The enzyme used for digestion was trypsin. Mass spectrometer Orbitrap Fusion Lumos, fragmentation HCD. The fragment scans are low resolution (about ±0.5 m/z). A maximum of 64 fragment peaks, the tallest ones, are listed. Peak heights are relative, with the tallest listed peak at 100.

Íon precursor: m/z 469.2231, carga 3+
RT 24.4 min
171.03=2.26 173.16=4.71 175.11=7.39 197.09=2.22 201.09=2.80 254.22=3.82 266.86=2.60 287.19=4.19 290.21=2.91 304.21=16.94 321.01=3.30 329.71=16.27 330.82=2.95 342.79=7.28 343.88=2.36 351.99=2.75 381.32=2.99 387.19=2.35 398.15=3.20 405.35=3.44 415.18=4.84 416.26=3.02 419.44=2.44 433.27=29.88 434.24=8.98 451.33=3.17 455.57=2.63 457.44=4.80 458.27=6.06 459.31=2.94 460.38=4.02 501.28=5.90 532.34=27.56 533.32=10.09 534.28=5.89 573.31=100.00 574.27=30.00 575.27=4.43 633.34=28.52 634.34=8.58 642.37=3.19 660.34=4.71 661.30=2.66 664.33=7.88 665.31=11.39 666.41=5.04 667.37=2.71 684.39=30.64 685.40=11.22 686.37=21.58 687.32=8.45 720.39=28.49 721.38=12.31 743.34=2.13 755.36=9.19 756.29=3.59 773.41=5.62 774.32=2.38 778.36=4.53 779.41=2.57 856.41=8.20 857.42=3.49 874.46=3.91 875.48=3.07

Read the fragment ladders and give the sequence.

For the precursor at m/z 469.2231 in charge state 3+, the neutral mass is 1404.647 Da.

Take water plus a proton (19.018) as the start and read the y series from the C-terminus:
y1 175.11: +156.09 = R
y2 304.21: +129.10 = E
y3 433.27: +129.06 = E
y4 532.34: +99.07 = V
y5 633.34: +101.00 = T
y6 720.39: +87.05 = S
From the last y ion up to MH+: 685.26 = unidentified residues

b series (read from the N-terminus; start 1.007, a proton):
b? 458.27: +457.26 = unidentified residues
b? 573.31: +115.04 = D
b? 686.37: +113.06 = L/I
b? 773.41: +87.04 = S
b? 874.46: +101.05 = T

Partial sequence: (457.26 Da)DLSTVEER. Each L may be isoleucine.

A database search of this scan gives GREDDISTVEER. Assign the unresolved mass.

Gap 457.26 -> GRED (457.192)
The whole peptide comes to 1404.648 Da, against 1404.647 measured.

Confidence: 99%
Fragment matches: {"y1": 175.11, "y2": 304.21, "b7++": 387.19, "y3": 433.27, "y3 isotope": 434.24, "b4": 458.27, "y4": 532.34, "y4 isotope": 533.32, "b5": 573.31, "b5 isotope": 574.27, "y5": 633.34, "y5 isotope": 634.34, "b6": 686.37, "b6 isotope": 687.32, "y6": 720.39, "y6 isotope": 721.38, "b7-H2O": 755.36, "b7-H2O isotope": 756.29, "b7": 773.41, "b7 isotope": 774.32, "b8-H2O": 856.41, "b8": 874.46}